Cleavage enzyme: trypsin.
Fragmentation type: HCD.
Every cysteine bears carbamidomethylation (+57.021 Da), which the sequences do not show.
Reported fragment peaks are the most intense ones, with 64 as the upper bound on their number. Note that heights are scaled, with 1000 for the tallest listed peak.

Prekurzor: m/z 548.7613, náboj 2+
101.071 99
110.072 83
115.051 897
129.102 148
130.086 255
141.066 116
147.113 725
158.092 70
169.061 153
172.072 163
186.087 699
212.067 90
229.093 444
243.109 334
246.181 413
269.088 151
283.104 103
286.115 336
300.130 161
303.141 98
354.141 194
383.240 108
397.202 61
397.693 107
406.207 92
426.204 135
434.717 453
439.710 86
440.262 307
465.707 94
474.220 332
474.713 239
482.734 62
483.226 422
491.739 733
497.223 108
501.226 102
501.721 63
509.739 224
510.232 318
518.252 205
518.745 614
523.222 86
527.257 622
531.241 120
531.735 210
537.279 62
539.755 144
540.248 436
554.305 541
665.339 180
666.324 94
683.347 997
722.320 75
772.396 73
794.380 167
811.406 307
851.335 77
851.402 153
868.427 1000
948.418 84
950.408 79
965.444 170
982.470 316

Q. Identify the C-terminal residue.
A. Lysine (K).

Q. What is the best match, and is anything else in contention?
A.
- [+43.0058]-ANGQENGHVK [99%]

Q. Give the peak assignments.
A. 868.43 y8; 683.35 y6; 115.05 b1; 491.74 y9²⁺; 147.11 y1; 186.09 internal-GQ; 554.31 y5; 434.72 y8²⁺; 229.09 b2; 540.25 precursor-NH3²⁺; 483.23 y9-NH3²⁺; 246.18 y2; 286.12 b3; 982.47 y9; 440.26 y4; 811.41 y7; 130.09 y1-NH3; 665.34 y6-H2O; 965.44 y9-NH3; 794.38 y7-NH3; 172.07 internal-NG; 300.13 internal-NGQ; 851.40 y8-NH3; 269.09 b3-NH3; 129.10 y1-H2O; 539.76 precursor-H2O²⁺; 426.20 y8-NH3²⁺; 383.24 y3; 397.69 y7-NH3²⁺; 101.07 imm(Q); 666.32 y6-NH3; 406.21 y7²⁺; 212.07 b2-NH3; 110.07 imm(H); 950.41 b9; 851.34 b8; 158.09 internal-GQ-CO; 537.28 y5-NH3; 482.73 y9-H2O²⁺; 397.20 y7-H2O²⁺